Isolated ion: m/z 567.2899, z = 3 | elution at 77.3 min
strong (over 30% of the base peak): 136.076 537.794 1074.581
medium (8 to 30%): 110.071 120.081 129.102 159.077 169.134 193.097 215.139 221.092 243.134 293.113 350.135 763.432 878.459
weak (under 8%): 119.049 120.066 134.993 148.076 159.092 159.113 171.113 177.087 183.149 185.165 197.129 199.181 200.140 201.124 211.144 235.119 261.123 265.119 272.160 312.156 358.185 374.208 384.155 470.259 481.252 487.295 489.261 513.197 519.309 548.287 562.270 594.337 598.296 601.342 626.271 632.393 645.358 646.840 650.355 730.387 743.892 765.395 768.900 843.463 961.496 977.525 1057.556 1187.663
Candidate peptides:
  YGYEIPVDMLCKRI, 0.99
Modifications: none
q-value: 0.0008
Stretches of unproven order: C11-I14
Fragment assignments: 519.309 = y4+ | 632.393 = y5+ | 763.432 = y6+ | 878.459 = y7+ | 977.525 = y8+ | 1074.581 = y9+ | 537.794 = y9++ | 1187.663 = y10+ | 594.337 = y10++ | 768.900 = y13++ | 221.092 = b2+ | 384.155 = b3+ | 513.197 = b4+ | 200.140 = y3-NH3++ | 1057.556 = y9-NH3+ | 193.097 = a2+ | 169.134 = PV-CO internal | 183.149 = IP-CO internal | 197.129 = PV internal | 211.144 = IP internal | 215.139 = EI-CO internal | 243.134 = EI internal | 265.119 = YE-CO internal | 293.113 = YE internal | 312.156 = PVD internal | 350.135 = GYE internal | 136.076 = imm. Y

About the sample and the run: The study covers Escherichia coli and Homo sapiens. Sample details: strain: A549; material: cells. Enzyme field: none; sample not digested. The spectra come from Orbitrap Exploris 480, and fragmentation was by HCD.